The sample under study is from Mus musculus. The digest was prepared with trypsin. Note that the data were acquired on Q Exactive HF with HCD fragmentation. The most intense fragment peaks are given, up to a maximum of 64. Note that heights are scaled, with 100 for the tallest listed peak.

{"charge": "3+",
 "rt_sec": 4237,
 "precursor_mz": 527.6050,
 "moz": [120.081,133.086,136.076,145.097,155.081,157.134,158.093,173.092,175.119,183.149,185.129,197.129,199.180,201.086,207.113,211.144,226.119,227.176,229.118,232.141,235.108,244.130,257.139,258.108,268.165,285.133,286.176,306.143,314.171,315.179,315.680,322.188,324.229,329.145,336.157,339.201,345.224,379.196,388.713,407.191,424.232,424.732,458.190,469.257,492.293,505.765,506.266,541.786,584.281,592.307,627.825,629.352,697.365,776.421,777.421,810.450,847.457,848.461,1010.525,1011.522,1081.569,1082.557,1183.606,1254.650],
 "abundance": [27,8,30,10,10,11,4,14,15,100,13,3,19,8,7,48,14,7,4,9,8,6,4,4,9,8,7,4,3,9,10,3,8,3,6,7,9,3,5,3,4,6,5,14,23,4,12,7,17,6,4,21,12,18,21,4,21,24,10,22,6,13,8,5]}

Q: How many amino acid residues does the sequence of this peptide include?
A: Peptide length = 14 residues.

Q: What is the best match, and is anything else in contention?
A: AEIDAAAELIDFFR
Posterior probability: 99%

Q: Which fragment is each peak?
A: 175.119 [y1], 322.188 [y2], 469.257 [y3], 584.281 [y4], 697.365 [y5], 810.450 [y6], 1010.525 [y8], 505.765 [y8++], 1081.569 [y9], 201.086 [b2], 314.171 [b3], 158.093 [y1-NH3], 173.092 [a2], 286.176 [a3], 120.081 [immonium F]

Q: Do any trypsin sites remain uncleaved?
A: Count: 0.

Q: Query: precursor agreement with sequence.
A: The calculated value is m/z 527.6034, and the resulting error is +3.1 ppm.

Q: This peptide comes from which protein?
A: Delta-1-pyrroline-5-carboxylate dehydrogenase, mitochondrial (Aldh4a1, Q8CHT0), residues 157 to 170.